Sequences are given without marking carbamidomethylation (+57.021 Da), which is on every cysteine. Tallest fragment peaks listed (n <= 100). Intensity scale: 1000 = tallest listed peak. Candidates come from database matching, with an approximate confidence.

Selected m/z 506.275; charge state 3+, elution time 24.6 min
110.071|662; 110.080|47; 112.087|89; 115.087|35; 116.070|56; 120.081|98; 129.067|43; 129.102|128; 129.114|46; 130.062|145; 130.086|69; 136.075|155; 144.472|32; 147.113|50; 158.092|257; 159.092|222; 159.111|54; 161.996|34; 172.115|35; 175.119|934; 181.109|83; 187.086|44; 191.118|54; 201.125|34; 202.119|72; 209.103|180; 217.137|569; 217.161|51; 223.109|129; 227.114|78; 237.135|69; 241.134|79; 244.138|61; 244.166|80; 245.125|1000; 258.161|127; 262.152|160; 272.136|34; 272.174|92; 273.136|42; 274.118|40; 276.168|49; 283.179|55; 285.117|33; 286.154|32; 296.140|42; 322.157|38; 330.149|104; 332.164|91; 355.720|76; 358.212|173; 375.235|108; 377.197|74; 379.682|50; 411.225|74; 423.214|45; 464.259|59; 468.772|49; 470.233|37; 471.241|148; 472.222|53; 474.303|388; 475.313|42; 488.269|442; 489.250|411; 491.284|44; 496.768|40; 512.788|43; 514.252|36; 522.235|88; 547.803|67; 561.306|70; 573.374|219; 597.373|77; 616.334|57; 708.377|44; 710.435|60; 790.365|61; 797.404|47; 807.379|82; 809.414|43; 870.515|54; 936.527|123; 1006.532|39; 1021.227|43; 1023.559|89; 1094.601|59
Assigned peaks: 175.12 [y1] | 276.17 [y2] | 375.24 [y3] | 474.30 [y4] | 573.37 [y5] | 710.44 [y6] | 355.72 [y6²⁺] | 936.53 [y8] | 468.77 [y8²⁺] | 1023.56 [y9] | 1094.60 [y10] | 547.80 [y10²⁺] | 616.33 [y11²⁺] | 411.23 [y11³⁺] | 286.15 [b2] | 423.21 [b3] | 807.38 [b7] | 158.09 [y1-NH3] | 358.21 [y3-NH3] | 1006.53 [y9-NH3] | 258.16 [a2] | 110.07 [H immonium] | 112.09 [R-NH3 immonium] | 129.11 [R immonium] | 159.09 [W immonium]
Putative peptide: WVHASPEHVVVTR (high, 90%)
Chemical formula: C69H105N21O18
Calculated monoisotopic mass: 1515.7946 Da
Protein's organism: Homo sapiens
Order taken from the database: W1-V2, P6-E7

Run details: Species of origin: Homo sapiens. Sample conditions: material: urine; method: Orbitrap Exploris 480, FAIMS 3 compensation voltages, 180 min gradient. Proteins were proteolysed with trypsin. The spectra were recorded with HCD fragmentation.